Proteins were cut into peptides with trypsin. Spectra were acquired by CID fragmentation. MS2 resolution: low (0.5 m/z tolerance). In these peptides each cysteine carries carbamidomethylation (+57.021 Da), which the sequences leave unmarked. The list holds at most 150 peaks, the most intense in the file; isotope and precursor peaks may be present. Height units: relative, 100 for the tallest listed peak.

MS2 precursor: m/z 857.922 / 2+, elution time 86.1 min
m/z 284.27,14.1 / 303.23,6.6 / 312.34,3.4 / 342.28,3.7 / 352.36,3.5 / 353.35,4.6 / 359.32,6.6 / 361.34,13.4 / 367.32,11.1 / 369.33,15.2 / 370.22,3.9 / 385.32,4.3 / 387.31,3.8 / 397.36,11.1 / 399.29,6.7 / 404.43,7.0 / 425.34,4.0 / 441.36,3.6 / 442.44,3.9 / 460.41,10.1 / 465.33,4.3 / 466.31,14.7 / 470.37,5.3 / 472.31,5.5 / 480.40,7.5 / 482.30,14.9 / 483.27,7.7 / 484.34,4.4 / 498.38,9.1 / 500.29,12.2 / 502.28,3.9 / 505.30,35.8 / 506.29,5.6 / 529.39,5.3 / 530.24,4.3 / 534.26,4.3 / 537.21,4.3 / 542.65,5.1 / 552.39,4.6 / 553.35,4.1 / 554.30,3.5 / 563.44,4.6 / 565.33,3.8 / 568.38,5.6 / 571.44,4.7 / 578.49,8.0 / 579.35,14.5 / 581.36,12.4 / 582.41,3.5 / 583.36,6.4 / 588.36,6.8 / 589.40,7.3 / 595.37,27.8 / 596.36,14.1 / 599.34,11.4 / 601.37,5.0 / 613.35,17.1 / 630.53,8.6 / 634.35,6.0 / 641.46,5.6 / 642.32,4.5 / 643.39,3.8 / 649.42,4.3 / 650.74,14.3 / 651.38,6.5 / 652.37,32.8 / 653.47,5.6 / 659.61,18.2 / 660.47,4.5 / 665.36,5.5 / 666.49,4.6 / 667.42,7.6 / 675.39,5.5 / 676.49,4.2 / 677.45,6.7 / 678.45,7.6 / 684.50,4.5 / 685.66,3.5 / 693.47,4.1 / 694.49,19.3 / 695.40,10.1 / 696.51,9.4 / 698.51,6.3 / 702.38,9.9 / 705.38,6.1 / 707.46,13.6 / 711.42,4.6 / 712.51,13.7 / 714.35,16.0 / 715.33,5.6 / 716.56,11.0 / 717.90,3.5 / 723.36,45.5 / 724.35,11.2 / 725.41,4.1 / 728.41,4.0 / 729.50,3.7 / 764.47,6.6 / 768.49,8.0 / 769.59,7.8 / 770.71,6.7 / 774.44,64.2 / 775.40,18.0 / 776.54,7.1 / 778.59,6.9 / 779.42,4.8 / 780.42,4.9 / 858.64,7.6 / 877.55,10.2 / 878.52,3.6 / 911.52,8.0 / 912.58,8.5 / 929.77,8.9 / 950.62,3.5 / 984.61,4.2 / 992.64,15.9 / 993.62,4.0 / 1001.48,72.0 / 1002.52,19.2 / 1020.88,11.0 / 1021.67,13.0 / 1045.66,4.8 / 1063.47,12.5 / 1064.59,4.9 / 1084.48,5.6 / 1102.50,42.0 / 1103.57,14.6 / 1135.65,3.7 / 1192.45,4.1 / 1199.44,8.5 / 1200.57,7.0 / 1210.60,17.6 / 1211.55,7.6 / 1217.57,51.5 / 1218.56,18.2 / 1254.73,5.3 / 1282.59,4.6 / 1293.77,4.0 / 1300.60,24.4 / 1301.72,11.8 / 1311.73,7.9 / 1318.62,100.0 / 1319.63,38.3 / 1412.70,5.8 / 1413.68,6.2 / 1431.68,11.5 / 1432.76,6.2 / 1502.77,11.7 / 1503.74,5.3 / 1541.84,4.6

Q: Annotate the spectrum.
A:
m/z 284.27: b3
m/z 303.23: y2
m/z 369.33: a4
m/z 397.36: b4
m/z 470.37: a5
m/z 480.40: b5-H2O
m/z 498.38: b5
m/z 505.30: y4
m/z 506.29: y4 isotope
m/z 595.37: b6-H2O
m/z 596.36: b6-H2O isotope
m/z 613.35: b6
m/z 634.35: y5-H2O
m/z 652.37: y5
m/z 653.47: y5 isotope
m/z 705.38: y6-H2O
m/z 714.35: b7
m/z 715.33: b7 isotope
m/z 716.56: y12^2+
m/z 723.36: y6
m/z 724.35: y6 isotope
m/z 877.55: b8
m/z 878.52: b8 isotope
m/z 992.64: b9
m/z 993.62: b9 isotope
m/z 1001.48: y8
m/z 1002.52: y8 isotope
m/z 1063.47: b10
m/z 1064.59: b10 isotope
m/z 1084.48: y9-H2O
m/z 1102.50: y9
m/z 1103.57: y9 isotope
m/z 1210.60: b11
m/z 1211.55: b11 isotope
m/z 1217.57: y10
m/z 1218.56: y10 isotope
m/z 1300.60: y11-H2O
m/z 1301.72: y11-H2O isotope
m/z 1311.73: b12
m/z 1318.62: y11
m/z 1319.63: y11 isotope
m/z 1412.70: b13
m/z 1413.68: y12-H2O
m/z 1431.68: y12
m/z 1432.76: y12 isotope
m/z 1502.77: y13
m/z 1503.74: y13 isotope

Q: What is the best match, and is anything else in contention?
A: IVAITDTYDAM[+15.9949]TTQR, 99%

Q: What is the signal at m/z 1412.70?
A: The m/z 1412.70 peak is b13, meaning the first 13 residues (IVAITDTYDAMTT), charge 1+.

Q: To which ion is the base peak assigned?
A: It is y11 at m/z 1318.62: the last 11 residues (TDTYDAMTTQR), charge 1+.

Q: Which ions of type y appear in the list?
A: y2, y4, y5, y6, y8, y9, y10, y11, y12 and y13.